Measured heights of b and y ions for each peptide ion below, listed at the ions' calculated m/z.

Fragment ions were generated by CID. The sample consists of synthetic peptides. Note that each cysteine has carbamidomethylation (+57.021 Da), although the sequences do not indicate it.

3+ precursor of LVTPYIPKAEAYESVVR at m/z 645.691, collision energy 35
213.160	6	b2
314.207	10	b3
460.288	2	y4
589.330	3	y5
624.833	11	y11^2
681.375	3	y12^2
687.408	2	b6
752.394	2	y6
762.906	12	y13^2
811.433	100	y14^2
823.431	2	y7
861.957	90	y15^2
911.491	2	y16^2

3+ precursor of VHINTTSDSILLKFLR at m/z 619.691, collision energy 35
237.135	14	b2
350.219	6	b3
395.271	2	y6^2
435.271	6	y3
464.262	2	b4
495.329	7	y8^2
563.366	6	y4
591.312	3	b11^2
596.358	2	y10^2
646.882	5	y11^2
676.450	5	y5
697.406	7	y12^2
754.428	35	y13^2
789.535	10	y6
810.970	100	y14^2
841.977	1	b15^2
868.416	2	b8
879.499	1	y15^2
955.448	2	b9
989.651	2	y8
1068.532	1	b10
1181.616	1	b11

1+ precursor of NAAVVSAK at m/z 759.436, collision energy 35
218.150	3	y2
257.124	57	b3
305.182	60	y3
356.193	88	b4
404.250	100	y4
455.261	32	b5
503.319	56	y5
542.293	24	b6
574.356	40	y6
613.330	29	b7
645.393	15	y7